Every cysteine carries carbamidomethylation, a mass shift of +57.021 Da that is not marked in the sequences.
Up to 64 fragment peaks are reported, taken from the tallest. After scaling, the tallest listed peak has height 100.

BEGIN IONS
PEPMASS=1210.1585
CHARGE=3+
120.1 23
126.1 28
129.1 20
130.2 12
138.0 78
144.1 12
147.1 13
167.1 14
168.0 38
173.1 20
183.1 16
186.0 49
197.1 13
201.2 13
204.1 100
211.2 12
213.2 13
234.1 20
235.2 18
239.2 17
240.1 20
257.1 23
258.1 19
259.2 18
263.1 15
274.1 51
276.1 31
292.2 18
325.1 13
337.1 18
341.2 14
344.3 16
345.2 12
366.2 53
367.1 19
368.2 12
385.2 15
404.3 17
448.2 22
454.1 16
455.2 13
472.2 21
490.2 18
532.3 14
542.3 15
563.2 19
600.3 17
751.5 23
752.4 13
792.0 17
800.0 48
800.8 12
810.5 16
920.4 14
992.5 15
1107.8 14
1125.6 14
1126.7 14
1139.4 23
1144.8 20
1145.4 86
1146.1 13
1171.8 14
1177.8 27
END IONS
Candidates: no reliable match

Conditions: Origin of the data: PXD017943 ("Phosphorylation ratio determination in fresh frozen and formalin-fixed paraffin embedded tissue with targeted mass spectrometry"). This one is from Homo sapiens. Sample details: material: fresh frozen brain tissue; clinical group: normal brain. The instrument was Orbitrap Fusion Lumos. MS2 resolution: low (0.5 m/z tolerance).